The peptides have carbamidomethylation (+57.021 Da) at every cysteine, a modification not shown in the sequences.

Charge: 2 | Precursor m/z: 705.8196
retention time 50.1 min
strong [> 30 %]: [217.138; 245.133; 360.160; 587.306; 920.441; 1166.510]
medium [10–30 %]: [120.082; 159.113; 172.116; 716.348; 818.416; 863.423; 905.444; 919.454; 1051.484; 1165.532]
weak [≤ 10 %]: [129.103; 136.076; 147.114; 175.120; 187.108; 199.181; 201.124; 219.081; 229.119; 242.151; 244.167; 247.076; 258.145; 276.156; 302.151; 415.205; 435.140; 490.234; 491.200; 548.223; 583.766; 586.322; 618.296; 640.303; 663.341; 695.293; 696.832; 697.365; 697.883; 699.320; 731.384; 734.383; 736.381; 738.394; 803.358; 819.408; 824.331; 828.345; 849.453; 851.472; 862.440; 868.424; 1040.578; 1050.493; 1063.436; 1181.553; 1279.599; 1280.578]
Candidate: MIDMGFEPDVQ(+0.98)K [0.99]
Chemical formula: C61H95N13O21S2
Theoretical neutral mass: 1409.6207 Da
Mass error: +2.8 ppm
Cleavages seen: 9 of 11
Fragment ions:
imm F: 120.08
y1-H2O: 129.10
y1: 147.11
int. ID-CO: 201.12
a2: 217.14
int. DM-CO: 219.08
int. ID: 229.12
b2: 245.13
int. DM: 247.08
y2-H2O: 258.15
y2: 276.16
b3: 360.16
b4: 491.20
b5: 548.22
y10(2+): 583.77
y5: 587.31
y11(2+): 640.30
b6: 695.29
y6-NH3: 699.32
y6: 716.35
b7: 824.33
y7: 863.42
y8: 920.44
y9: 1051.48
y10: 1166.51
y11: 1279.60

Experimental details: Organism: Homo sapiens. The enzyme used for digestion was trypsin. For these spectra the fragmentation method was HCD.